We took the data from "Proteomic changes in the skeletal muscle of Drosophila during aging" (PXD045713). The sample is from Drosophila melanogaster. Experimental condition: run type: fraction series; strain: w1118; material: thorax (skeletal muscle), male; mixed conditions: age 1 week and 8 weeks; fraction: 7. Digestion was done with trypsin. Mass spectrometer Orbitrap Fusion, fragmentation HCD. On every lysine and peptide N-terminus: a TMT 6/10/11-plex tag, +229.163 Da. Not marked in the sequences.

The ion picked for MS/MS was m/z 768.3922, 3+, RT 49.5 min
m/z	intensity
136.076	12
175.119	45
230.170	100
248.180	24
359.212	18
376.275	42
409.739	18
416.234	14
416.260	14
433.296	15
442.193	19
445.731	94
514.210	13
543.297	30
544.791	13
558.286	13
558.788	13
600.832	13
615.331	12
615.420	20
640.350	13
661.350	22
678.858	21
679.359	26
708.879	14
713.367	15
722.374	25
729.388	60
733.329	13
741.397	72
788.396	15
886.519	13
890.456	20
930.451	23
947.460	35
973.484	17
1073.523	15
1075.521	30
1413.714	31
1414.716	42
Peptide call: EYRPDGPALQSMPSEQIR
Confidence in the match: 99%
Elemental formula: C96[13C]4H160N27[15N]O32S | Theoretical neutral mass: 2302.1579 Da | Explained intensity: 60% | Bond coverage: 9 of 17 | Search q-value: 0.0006 | Protein: Eukaryotic translation initiation factor 3 subunit A (eIF3a, Q9VN25) | Observed mass: 2302.155 Da
What each peak is:
175.12  y1
416.26  y3
729.39  y6
1075.52  y9
1413.71  y13
359.21  b1
890.46  b5
445.73  b5^2
558.29  b8^2
678.86  b10^2
722.37  b11^2
661.35  b3-NH3
930.45  b6-NH3
713.37  b11-H2O^2
442.19  internal PSEQ
136.08  Y immonium
230.17  cleaved tag
558.79  b8^2 M+1
679.36  b10^2 M+1
1414.72  y13 M+1